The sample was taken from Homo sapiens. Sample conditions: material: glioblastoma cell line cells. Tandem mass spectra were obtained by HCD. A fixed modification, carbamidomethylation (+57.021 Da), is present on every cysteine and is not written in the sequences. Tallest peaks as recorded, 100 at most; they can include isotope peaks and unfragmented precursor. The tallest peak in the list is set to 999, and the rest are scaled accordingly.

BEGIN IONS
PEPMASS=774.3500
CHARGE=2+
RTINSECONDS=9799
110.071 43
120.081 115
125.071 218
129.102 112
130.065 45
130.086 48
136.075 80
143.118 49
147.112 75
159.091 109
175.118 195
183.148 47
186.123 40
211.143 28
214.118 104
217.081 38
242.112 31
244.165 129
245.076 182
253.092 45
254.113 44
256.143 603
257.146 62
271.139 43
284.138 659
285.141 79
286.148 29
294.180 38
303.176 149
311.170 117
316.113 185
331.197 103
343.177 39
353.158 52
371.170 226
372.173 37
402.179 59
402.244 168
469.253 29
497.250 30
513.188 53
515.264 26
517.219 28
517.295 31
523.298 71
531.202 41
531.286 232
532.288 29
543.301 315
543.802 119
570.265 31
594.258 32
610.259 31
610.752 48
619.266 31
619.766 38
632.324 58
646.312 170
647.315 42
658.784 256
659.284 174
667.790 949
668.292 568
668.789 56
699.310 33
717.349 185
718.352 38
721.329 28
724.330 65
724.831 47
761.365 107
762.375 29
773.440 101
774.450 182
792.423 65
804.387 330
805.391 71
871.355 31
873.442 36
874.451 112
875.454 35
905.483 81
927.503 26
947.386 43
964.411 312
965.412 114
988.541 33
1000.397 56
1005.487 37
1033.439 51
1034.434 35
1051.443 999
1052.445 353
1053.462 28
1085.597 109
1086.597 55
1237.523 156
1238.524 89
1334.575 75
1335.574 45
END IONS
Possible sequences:
* [+43.0058]-GLPWSCSADEVQR | 0.99
PTMs: carbamylation on the N-terminus; Error: +1.3 ppm; Share of listed intensity explained: 73%; Backbone bonds with an ion: 12 of 12; Protein: Heterogeneous nuclear ribonucleoprotein H (HNRNPH1, P31943); Protein positions: 17-29
Peak assignments: imm. W = 159.091, y1 = 175.118, internal LP-28 = 183.148, a2 = 186.123, internal LP = 211.143, b2 = 214.118, internal DE-28 = 217.081, internal DE = 245.076, internal PW-28 = 256.143, internal PW-28 M+1 = 257.146, internal PW = 284.138, internal PW M+1 = 285.141, y2-17 = 286.148, y2 = 303.176, b3 = 311.170, internal ADE = 316.113, internal PWS-18 = 353.158, internal PWS = 371.170, internal PWS M+1 = 372.173, y3 = 402.244, a4 = 469.253, b4 = 497.250, y9-18(2+) = 517.219, internal PWSC = 531.202, y4 = 531.286, y4 M+1 = 532.288, y10-18(2+) = 610.259, y10-17(2+) = 610.752, y10(2+) = 619.266, y10(2+) M+1 = 619.766, y5 = 646.312, y5 M+1 = 647.315, y11-18(2+) = 658.784, y11-18(2+) M+1 = 659.284, y11(2+) = 667.790, y11(2+) M+1 = 668.292, y11(2+) M+2 = 668.789, y6 = 717.349, y6 M+1 = 718.352, y12(2+) = 724.330, y12(2+) M+1 = 724.831, y7 = 804.387, y7 M+1 = 805.391, y8-17 = 947.386, y8 = 964.411, y8 M+1 = 965.412, y9-18 = 1033.439, y9-18 M+1 = 1034.434, y9 = 1051.443, y9 M+1 = 1052.445, y10 = 1237.523, y10 M+1 = 1238.524, y11 = 1334.575, y11 M+1 = 1335.574